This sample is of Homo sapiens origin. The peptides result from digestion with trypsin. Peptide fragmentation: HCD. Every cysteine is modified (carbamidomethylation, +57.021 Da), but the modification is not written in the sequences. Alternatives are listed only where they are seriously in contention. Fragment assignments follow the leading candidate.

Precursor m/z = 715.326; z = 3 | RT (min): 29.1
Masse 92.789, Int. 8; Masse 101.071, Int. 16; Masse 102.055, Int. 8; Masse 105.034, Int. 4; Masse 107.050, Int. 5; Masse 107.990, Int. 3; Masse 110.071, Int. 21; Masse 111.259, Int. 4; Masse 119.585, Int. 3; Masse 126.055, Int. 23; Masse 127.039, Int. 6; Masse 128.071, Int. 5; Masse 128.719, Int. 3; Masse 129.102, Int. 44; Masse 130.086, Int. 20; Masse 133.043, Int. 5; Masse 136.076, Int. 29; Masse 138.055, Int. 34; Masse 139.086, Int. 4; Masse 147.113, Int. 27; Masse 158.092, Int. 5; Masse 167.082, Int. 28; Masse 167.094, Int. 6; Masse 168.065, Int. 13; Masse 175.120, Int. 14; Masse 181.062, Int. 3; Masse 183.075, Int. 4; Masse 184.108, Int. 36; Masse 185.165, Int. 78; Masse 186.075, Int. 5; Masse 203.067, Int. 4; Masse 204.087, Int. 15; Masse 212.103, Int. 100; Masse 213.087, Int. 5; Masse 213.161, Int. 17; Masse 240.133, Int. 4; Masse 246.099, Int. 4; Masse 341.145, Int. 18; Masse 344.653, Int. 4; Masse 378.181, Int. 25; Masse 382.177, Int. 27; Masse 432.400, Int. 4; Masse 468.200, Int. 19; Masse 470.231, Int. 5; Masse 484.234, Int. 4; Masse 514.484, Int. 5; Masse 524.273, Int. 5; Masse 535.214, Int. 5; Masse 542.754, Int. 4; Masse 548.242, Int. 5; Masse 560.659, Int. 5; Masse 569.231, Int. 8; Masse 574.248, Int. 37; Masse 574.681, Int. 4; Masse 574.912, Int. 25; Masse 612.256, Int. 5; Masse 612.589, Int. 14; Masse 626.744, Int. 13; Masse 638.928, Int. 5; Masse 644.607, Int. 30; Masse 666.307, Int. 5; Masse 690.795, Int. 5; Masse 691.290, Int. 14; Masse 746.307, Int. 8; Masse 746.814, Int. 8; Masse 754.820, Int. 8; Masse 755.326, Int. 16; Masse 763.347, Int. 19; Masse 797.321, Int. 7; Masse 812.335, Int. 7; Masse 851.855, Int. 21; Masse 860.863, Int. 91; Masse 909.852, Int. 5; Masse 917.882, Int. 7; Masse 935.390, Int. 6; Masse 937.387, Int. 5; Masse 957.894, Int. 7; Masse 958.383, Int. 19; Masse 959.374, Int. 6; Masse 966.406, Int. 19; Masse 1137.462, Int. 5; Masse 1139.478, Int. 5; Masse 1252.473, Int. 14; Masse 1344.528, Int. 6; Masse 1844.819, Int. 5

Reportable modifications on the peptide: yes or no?
No.

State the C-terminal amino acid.
Lysine, i.e. K.

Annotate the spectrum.
y(1) at 147.11; y(3) at 378.18; y(7) at 763.35; y(7)^2 at 382.18; y(9) at 935.39; y(9)^2 at 468.20; y(11) at 1137.46; y(11)^2 at 569.23; y(12) at 1252.47; y(12)^2 at 626.74; y(13)^2 at 690.80; y(14)^2 at 754.82; y(15)^2 at 812.34; y(16)^2 at 860.86; y(17)^2 at 917.88; y(17)^3 at 612.26; y(18)^2 at 966.41; y(18)^3 at 644.61; b(2) at 213.16; y(1)-H2O at 129.10; y(1)-NH3 at 130.09; y(14)-NH3^2 at 746.31; y(16)-H2O^2 at 851.86; y(18)-NH3^2 at 957.89; a(2) at 185.17; internal PDQ at 341.15; immonium Q at 101.07; immonium C(cam) at 133.04; y(14)-NH3^2 iso1 at 746.81

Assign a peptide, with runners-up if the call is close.
LVPNPDQKDSDGDGRGDACK (99%)